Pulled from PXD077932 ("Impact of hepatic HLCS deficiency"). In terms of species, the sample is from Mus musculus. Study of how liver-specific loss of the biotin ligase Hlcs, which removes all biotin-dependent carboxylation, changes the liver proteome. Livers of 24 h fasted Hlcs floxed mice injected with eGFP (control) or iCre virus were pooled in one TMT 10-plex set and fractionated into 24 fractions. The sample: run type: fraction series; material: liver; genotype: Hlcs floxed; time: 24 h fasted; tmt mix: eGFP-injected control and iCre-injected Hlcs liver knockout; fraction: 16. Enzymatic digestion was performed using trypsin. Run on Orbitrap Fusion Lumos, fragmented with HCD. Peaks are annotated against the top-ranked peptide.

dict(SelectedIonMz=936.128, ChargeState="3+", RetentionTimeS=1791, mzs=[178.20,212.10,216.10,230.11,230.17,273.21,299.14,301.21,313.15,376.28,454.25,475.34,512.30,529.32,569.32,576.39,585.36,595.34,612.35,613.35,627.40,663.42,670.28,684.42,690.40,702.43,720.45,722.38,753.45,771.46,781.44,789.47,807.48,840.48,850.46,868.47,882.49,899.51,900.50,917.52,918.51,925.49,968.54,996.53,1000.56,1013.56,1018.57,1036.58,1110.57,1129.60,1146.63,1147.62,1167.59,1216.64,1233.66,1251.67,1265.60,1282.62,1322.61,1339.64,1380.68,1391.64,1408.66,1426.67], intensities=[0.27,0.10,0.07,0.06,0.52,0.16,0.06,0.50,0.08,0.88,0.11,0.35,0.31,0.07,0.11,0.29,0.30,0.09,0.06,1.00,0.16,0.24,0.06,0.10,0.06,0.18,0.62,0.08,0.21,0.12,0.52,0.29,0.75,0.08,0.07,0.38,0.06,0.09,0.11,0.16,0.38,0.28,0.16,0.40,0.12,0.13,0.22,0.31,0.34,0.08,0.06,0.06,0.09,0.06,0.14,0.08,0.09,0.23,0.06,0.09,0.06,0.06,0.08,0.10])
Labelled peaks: nothing assigned
Candidate: no peptide assigned
Neutral mass: 2805.362 Da